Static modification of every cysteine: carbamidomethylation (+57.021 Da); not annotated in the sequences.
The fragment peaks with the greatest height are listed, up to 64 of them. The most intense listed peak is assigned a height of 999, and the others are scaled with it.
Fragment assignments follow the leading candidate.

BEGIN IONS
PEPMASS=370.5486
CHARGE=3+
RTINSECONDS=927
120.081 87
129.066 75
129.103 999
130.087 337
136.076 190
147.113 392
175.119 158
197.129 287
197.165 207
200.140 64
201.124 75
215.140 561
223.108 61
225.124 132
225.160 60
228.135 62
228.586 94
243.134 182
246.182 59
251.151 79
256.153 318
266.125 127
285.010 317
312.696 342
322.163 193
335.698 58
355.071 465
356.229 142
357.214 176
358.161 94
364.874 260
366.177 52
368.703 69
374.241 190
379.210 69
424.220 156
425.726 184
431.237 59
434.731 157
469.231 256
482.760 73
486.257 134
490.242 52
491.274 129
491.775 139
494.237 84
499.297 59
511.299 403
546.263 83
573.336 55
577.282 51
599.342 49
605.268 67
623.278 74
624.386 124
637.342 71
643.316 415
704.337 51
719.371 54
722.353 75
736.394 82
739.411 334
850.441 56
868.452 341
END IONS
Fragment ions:
y1-18	129.103
y1-17	130.087
y1	147.113
internal-QV-28	200.140
internal-IE-28	215.140
internal-IE-18	225.124
b2-17	225.160
internal-QV	228.135
internal-IE	243.134
y2	246.182
internal-LH	251.151
y4^2	256.153
internal-HQ	266.125
y5^2	312.696
y3-18	356.229
y3-17	357.214
internal-IED	358.161
precursor-17^3	364.874
internal-DLH	366.177
b6^2	368.703
y3	374.241
internal-LHQ	379.210
b7-17^2	424.220
y7-18^2	425.726
y7^2	434.731
b4-17	469.231
y8-17^2	482.760
b4	486.257
y8^2	491.274
y8^2 M+1	491.775
internal-DLHQ	494.237
y4	511.299
b5	599.342
y5	624.386
b6-17	719.371
b6	736.394
y6	739.411
y7-18	850.441
y7	868.452
Assignment: KIEDLHQVK
How sure: 99%
Mods: none; Share of listed intensity explained: 69%; Bonds covered: 8 of 8; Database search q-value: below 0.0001; Taxon: Homo sapiens; Measured neutral mass: 1108.624 Da; Stretches of unproven order: none

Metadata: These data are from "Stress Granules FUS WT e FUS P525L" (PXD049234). The biological material was derived from Homo sapiens. Sample conditions: material: stress granule immunoprecipitate; genotype: FUS wild type; treatment: anti-GFP pull-down (GFP-G3BP1); stress: sodium arsenite 0.5 mM. The digest was prepared with trypsin. Acquired on Orbitrap Exploris 480 with HCD.